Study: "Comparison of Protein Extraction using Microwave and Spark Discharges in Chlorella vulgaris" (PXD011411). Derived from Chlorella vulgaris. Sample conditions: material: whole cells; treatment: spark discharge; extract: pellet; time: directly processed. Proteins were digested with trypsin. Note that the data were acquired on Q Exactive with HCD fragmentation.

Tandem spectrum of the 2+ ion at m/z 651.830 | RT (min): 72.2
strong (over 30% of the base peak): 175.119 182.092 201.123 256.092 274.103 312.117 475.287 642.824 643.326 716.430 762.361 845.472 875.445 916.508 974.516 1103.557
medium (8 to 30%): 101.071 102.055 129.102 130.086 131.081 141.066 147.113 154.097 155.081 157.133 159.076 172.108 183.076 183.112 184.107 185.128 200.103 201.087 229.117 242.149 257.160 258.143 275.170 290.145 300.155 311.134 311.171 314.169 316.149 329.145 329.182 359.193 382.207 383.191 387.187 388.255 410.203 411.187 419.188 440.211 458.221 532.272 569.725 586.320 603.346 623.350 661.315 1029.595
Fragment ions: y1 = 175.119 | y2 = 290.145 | y3 = 419.188 | y4 = 532.272 | y5 = 661.315 | y6 = 762.361 | y7 = 875.445 | y8 = 974.516 | y9 = 1103.557 | b2 = 200.103 | b3 = 329.145 | b2-H2O = 182.092 | b2-NH3 = 183.076 | b3-H2O = 311.134 | b3-NH3 = 312.117 | b4-H2O = 410.203 | b4-NH3 = 411.187 | a1 = 101.071 | a2 = 172.108 | precursor-H2O^2 = 642.824 | internal-AEV = 300.155 | immonium E = 102.055 | precursor-H2O^2 M+1 = 643.326
Hits:
* QAEVLTEIEDR [99%]
Modified residues: none | Molecular formula: C54H91N15O22 | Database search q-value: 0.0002 | Protein match: Uncharacterized protein (D9Q98_010144, A0A9D4YWD8) | Residues the ladder does not order: Q1-A2
Looks chimeric with: ASDLAELQSLQK, 2+, precursor 651.85. Ions: y1 = 147.113 | b2 = 159.076 | b3 = 274.103 | y2 = 275.170 | b4 = 387.187 | y3 = 388.255 | b5 = 458.221 | y4 = 475.287 | y5 = 603.346 | y6 = 716.430 | y7 = 845.472 | y8 = 916.508 | y9 = 1029.595